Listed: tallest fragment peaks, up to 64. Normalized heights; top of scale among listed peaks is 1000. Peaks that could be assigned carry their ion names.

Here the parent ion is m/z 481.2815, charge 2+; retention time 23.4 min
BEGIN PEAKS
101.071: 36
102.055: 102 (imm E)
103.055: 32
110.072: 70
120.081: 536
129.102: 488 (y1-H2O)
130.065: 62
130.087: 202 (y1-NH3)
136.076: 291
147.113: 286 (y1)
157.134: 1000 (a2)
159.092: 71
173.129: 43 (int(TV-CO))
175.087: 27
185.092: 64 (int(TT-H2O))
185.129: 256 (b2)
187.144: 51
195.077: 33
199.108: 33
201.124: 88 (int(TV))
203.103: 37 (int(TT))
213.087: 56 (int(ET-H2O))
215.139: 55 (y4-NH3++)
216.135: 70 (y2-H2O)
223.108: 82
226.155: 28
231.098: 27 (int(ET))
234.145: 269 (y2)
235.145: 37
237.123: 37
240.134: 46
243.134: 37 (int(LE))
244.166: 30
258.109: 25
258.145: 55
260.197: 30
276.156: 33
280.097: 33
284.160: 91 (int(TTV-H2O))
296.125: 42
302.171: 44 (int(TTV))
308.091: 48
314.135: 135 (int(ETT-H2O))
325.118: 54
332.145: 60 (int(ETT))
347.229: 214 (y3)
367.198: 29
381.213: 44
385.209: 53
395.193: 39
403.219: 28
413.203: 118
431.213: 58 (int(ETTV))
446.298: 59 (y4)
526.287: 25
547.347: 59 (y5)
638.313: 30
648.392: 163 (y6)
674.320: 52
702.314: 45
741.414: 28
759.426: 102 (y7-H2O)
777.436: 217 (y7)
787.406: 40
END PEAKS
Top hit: ALETTVLSK
Probability: 0.99
Modifications: none | Molecular formula: C42H76N10O15 | Theoretical neutral mass: 960.5492 Da | Precursor mass error: -0.7 ppm | Protein: Gasdermin-D (Gsdmd, Q9D8T2) | Precursor neutral mass: 960.548 Da | Residues the ladder does not order: A1-L2

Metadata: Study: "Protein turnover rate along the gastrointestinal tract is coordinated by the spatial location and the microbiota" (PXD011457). The biological material was derived from Mus musculus. Conditions of this sample: fraction: SAX fraction pH 3. The proteins were cleaved with trypsin. Which fragmentation method? HCD.